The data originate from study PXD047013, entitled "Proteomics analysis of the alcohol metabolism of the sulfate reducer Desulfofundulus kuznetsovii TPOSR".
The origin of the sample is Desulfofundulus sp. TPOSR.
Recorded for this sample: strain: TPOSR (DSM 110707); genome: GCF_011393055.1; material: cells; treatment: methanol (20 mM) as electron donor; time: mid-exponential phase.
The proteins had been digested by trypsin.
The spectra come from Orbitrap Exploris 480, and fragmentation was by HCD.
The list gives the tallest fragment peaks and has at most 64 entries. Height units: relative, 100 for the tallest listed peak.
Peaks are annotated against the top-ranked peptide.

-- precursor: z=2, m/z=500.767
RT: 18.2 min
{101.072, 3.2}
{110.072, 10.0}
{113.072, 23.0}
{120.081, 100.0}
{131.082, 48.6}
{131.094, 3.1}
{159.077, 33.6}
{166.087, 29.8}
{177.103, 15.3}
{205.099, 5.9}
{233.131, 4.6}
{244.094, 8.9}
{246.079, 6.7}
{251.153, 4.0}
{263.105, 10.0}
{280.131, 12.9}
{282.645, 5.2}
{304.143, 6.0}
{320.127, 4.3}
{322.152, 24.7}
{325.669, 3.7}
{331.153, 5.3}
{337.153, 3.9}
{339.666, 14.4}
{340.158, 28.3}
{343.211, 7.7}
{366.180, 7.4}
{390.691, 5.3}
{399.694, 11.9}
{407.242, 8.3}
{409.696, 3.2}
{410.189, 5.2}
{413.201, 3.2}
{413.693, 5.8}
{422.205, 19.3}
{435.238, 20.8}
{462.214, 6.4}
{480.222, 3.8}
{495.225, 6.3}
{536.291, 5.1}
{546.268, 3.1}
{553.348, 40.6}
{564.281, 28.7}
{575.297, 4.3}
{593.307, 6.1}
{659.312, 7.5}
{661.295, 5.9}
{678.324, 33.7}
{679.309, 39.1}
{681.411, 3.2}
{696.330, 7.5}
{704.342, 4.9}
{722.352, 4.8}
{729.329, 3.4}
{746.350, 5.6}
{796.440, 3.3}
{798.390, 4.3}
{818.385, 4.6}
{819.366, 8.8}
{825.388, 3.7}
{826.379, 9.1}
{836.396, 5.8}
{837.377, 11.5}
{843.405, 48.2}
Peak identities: y3 +PAR (343.211), y5 +PL (553.348), y6 +Q (681.411), y7 +D (796.440), b2 +GF (205.099), b3 +D (320.127), a2 (177.103), imm. Q (101.072), imm. F (120.081)
Proposed sequence: GFDQPLPAR (confidence 0.40)
Neutral mass: 999.519 Da